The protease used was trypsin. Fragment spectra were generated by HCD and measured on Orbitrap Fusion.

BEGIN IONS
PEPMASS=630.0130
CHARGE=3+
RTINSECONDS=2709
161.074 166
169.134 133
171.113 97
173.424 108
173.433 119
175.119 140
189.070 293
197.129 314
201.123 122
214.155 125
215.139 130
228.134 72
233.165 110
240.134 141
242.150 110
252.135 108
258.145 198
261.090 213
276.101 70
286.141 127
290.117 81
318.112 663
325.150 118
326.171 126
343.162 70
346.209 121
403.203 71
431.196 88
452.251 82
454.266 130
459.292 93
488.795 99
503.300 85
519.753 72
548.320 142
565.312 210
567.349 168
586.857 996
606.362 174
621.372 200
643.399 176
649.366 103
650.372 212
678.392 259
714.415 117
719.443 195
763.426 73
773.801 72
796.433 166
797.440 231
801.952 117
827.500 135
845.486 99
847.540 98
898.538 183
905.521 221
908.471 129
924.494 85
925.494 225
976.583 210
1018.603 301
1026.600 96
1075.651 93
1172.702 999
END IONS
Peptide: GDLGMEIPVEKIFLAQK (0.99)
Modified residues: none
Chemical formula: C86H142N20O25S
Mass error: -0.2 ppm
Bond coverage: 11 of 16
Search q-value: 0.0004
Peak annotations:
y10+: 1172.702
y10++: 586.857
internal GME: 318.112
y8+: 976.583
a3+: 258.145
y6+: 719.443
y11++: 643.399
y5+: 606.362
internal PVEKI: 567.349
internal PVEK: 454.266
b3+: 286.141
internal PVE: 326.171
y3+: 346.209
b4-H2O+: 325.150
internal PVEKIF: 714.415
y14++: 801.952
y8++: 488.795
y7+: 847.540
y4+: 459.292
y9+: 1075.651
internal LGME: 431.196
b4+: 343.162